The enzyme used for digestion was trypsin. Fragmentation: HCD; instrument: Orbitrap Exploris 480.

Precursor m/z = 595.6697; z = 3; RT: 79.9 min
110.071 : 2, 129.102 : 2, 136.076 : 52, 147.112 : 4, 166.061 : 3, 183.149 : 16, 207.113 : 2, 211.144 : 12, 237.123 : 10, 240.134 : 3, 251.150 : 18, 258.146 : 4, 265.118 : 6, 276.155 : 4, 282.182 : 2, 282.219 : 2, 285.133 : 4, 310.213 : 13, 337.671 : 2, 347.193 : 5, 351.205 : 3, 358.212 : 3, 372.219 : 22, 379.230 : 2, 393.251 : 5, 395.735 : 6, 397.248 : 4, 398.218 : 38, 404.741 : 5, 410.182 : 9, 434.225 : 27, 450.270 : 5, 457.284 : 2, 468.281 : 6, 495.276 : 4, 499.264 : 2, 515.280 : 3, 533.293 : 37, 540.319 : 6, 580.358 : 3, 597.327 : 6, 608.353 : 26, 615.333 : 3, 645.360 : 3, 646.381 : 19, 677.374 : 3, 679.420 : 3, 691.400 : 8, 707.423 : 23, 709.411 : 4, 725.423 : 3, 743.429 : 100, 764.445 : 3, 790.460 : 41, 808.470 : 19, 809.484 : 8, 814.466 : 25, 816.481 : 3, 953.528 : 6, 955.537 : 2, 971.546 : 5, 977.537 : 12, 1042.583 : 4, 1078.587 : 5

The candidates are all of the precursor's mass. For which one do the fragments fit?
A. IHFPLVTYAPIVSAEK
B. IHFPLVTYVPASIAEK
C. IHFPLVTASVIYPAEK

A, i.e. IHFPLVTYAPIVSAEK. Ion matches (b and y): 20 for A, 14 for B and 12 for C.

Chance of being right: 0.99
Peak assignments:
  110.071 imm. H
  129.102 y1-18
  136.076 imm. Y
  147.112 y1
  183.149 internal PL-28
  211.144 internal PL
  237.123 internal TY-28
  251.150 b2
  258.146 y2-18
  265.118 internal TY
  276.155 y2
  282.182 internal API
  285.133 internal HF
  310.213 internal PLV
  347.193 y3
  358.212 internal FPL
  372.219 y7(2+)
  395.735 b7-18(2+)
  397.248 internal PIVS
  398.218 b3
  404.741 b7(2+)
  434.225 y4
  457.284 internal FPLV
  468.281 internal PIVSA
  495.276 b4
  515.280 y5-18
  533.293 y5
  580.358 a5
  597.327 internal PIVSAE
  608.353 b5
  645.360 internal PLVTYA
  646.381 y6
  707.423 b6
  725.423 y7-18
  743.429 y7
  790.460 b7-18
  808.470 b7
  814.466 y8
  953.528 b8-18
  971.546 b8
  977.537 y9
  1042.583 b9
  1078.587 y10